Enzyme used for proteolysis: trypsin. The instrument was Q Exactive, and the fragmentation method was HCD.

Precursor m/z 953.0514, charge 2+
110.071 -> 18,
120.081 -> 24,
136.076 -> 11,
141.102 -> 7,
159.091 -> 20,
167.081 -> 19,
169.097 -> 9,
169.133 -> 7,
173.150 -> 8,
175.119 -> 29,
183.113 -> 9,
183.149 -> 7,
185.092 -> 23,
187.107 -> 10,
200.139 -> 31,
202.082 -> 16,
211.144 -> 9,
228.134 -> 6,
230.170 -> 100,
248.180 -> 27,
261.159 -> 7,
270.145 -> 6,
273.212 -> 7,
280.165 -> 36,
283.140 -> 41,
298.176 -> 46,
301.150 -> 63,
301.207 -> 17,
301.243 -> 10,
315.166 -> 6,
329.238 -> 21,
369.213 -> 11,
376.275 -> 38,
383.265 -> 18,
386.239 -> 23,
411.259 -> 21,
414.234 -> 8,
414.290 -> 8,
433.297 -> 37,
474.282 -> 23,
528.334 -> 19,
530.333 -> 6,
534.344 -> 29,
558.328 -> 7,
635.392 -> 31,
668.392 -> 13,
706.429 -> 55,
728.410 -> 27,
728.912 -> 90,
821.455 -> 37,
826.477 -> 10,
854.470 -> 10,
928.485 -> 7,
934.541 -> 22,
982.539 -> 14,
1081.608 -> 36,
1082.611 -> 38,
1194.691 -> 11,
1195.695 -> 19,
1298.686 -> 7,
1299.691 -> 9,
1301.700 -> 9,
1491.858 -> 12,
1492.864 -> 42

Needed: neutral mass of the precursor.
1904.088 Da, from (m/z − 1.00728) × 2.

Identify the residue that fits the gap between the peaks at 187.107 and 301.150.
Observed difference: 114.043. Matching residue: asparagine (N). Residue mass: 114.043.

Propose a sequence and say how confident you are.
VSNIPSLIFLDATTGK(+229.16) [99%]

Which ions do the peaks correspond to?
y1 at 376.275; y2 at 433.297; y3 at 534.344; y4 at 635.392; y5 at 706.429; y6 at 821.455; y7 at 934.541; y8 at 1081.608; y9 at 1194.691; y12 at 1491.858; b2 at 187.107; b3 at 301.150; b4 at 414.234; b2-H2O at 169.097; b3-H2O at 283.140; a4 at 386.239; int. IPS-H2O at 280.165; int. IPS at 298.176; int. SNI at 315.166; int. IPSL at 411.259; int. PSLIF at 558.328; Imm-F at 120.081; intact tag at 230.170; y8 M+1 at 1082.611

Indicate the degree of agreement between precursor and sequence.
The calculated m/z equals 953.0484; accordingly, the error equals +3.2 ppm.

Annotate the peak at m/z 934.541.
What appears at m/z 934.541 is y7, namely the last 7 residues (LDATTGK), charge 1+.